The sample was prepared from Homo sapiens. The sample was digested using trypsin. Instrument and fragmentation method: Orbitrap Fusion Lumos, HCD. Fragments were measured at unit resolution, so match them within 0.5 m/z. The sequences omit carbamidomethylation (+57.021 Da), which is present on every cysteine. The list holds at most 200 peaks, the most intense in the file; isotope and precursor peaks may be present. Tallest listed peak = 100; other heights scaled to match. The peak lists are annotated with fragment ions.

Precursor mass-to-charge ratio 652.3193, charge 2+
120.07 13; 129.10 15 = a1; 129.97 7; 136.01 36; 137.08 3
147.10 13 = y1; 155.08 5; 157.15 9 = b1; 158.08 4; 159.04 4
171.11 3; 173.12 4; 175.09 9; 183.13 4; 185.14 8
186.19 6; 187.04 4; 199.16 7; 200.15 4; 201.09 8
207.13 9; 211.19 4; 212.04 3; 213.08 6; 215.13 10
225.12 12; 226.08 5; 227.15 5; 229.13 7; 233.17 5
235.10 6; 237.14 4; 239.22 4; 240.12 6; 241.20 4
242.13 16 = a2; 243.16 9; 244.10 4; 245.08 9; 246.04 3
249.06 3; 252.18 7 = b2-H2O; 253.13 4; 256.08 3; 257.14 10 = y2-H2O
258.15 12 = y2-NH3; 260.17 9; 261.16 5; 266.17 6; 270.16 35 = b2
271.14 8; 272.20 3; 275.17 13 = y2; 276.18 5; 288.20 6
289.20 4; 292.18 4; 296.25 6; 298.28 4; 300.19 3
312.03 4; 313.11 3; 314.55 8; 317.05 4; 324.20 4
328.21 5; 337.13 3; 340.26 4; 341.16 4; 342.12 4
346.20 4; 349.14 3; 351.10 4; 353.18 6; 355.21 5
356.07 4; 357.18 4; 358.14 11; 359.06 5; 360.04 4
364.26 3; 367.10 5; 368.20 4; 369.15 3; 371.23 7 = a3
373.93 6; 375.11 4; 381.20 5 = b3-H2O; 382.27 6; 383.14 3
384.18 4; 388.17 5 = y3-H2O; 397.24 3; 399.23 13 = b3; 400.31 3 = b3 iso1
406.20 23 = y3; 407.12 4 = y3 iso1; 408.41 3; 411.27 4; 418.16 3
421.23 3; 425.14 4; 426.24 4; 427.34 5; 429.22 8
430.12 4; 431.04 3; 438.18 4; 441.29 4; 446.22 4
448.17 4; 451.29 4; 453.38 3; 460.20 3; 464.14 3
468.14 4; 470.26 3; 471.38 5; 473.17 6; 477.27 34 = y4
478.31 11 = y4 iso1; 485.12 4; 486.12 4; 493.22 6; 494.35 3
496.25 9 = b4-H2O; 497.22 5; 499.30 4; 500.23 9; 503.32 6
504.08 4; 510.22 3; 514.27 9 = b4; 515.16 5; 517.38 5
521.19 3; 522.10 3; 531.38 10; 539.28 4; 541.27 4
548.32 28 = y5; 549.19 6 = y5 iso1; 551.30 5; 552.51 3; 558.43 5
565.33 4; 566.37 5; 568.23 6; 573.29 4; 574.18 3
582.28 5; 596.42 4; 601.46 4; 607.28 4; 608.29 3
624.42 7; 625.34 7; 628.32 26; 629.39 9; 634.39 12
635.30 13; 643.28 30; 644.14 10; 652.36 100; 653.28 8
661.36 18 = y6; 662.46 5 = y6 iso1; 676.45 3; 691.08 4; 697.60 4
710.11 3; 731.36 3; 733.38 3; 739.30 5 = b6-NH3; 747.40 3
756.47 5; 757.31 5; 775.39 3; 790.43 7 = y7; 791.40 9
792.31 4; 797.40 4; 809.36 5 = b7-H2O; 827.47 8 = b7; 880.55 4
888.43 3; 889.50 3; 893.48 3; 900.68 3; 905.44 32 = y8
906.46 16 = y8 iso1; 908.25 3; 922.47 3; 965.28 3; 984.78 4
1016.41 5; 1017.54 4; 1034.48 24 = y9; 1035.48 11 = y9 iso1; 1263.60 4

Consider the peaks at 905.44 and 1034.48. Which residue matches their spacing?
The difference is 129.04, which corresponds to glutamate (E), residue mass 129.04.

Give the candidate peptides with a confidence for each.
(+27.99)-QLEDELAAMQK
Certainty: strong